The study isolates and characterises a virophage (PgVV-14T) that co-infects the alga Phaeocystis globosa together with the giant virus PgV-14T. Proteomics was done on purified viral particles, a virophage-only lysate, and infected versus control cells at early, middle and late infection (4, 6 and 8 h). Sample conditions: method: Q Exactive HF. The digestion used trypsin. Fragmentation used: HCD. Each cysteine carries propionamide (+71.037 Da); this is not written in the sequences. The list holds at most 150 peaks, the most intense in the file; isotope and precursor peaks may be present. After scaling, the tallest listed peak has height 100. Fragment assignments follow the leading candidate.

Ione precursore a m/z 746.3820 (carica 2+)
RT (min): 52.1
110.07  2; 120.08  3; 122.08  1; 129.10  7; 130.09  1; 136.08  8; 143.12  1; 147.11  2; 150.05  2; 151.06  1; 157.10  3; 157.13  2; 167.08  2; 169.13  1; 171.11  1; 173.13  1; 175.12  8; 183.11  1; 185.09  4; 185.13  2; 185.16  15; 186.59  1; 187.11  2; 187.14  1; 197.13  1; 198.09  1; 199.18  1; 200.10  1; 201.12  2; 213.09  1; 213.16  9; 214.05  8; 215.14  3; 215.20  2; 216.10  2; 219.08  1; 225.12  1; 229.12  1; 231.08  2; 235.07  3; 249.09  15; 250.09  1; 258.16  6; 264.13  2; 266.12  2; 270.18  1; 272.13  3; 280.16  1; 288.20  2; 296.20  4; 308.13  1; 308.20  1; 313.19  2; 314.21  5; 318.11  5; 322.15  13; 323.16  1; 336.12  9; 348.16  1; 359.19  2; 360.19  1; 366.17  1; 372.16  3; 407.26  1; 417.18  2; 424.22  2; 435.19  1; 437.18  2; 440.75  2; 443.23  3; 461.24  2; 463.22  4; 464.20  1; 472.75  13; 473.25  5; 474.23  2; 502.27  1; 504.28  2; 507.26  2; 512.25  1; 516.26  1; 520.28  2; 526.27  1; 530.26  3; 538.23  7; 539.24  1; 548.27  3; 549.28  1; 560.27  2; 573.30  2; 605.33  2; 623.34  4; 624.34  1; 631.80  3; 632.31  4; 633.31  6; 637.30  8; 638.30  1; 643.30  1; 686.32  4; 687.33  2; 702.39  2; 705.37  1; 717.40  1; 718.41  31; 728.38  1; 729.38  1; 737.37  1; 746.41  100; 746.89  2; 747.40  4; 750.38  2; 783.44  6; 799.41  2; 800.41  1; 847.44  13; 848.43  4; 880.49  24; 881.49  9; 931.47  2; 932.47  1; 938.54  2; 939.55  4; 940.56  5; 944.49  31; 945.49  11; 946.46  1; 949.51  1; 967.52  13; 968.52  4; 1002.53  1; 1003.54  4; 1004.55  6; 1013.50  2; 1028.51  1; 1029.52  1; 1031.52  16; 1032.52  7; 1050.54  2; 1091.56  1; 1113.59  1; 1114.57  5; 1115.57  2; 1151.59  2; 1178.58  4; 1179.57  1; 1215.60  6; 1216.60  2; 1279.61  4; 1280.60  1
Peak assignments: {"175.12": "y1 +R", "322.15": "y2 +M(+15.99)", "437.18": "y3 +D", "538.23": "y4 +T", "637.30": "y5 +V", "750.38": "y6 +I", "847.44": "y7 +P", "424.22": "y7^2+", "944.49": "y8 +P", "472.75": "y8^2+", "1031.52": "y9 +S", "516.26": "y9^2+", "1279.61": "y11 +TM(+15.99)", "213.16": "b2 +VI", "314.21": "b3 +T", "461.24": "b4 +M(+15.99)", "548.27": "b5 +S", "258.16": "y2-CH4SO", "474.23": "y4-CH4SO", "573.30": "y5-CH4SO", "783.44": "y7-CH4SO", "880.49": "y8-CH4SO", "440.75": "y8-CH4SO^2+", "967.52": "y9-CH4SO", "1013.50": "y9-H2O", "507.26": "y9-H2O^2+", "1215.60": "y11-CH4SO", "631.80": "y11-NH3^2+", "296.20": "b3-H2O", "443.23": "b4-H2O", "530.26": "b5-H2O", "185.16": "a2", "520.28": "a5", "737.37": "precursor-H2O^2+", "308.20": "PPI internal", "318.11": "TM(+15.99)S-H2O internal", "336.12": "TM(+15.99)S internal", "407.26": "PPIV internal", "623.34": "PPIVTD internal", "323.16": "y2 13C", "473.25": "y8^2+ 13C", "624.34": "PPIVTD internal 13C", "638.30": "y5 13C", "848.43": "y7 13C", "881.49": "y8-CH4SO 13C", "945.49": "y8 13C", "968.52": "y9-CH4SO 13C", "1032.52": "y9 13C", "1216.60": "y11-CH4SO 13C"}
Shortlist:
- VITM(+15.99)SPPIVTDM(+15.99)R 0.99
PTMs: oxidation on M4 and oxidation on M12
Monoisotopic mass: 1490.7473 Da
Cleavages seen: 11 of 12
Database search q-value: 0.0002
From protein: Hydroxysteroid dehydrogenase-like protein 2 (PANT1444_LOCUS5077, A0A7S0E9Z7)
Location: 144-156
Neutral mass: 1490.749 Da
Order taken from the database: V1-I2